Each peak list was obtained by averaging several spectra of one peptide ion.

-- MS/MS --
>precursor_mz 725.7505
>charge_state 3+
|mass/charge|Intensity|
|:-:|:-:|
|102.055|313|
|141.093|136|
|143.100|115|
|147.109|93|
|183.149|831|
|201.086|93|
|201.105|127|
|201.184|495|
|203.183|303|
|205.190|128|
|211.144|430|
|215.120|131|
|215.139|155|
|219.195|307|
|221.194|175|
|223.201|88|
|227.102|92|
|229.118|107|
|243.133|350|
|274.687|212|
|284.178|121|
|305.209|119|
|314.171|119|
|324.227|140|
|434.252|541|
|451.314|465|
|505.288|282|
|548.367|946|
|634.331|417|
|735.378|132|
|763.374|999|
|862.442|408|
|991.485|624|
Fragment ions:
imm. E: 102.055
PI-28 internal: 183.149
AE internal: 201.086
PI internal: 211.144
LE-28 internal: 215.139
EP internal: 227.102
EV internal: 229.118
LE internal: 243.133
y2(2+): 274.687
cleaved tag: 305.209
LEA internal: 314.171
PIL internal: 324.227
b1: 434.252
y1: 451.314
b2: 505.288
y2: 548.367
b3: 634.331
a4: 735.378
b4: 763.374
b5: 862.442
b6: 991.485
Candidate sequences:
#1 (itraq8)-EAEEVEPILEALPK(itraq8) (99%)
Elemental formula: C84[13C]14H163N21[15N]2O31 | Monoisotopic mass: 2174.2296 Da | Backbone bonds with an ion: 8 of 13 | Protein match: Chloroplast stem-loop binding protein of 41 kDa b, chloroplastic (CSP41B, Q9SA52) | Position in protein: 141-154 | Order not fixed by the main ion series: P7-L12

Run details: In terms of species, the sample is from Arabidopsis thaliana. Precursor fragmentation: HCD.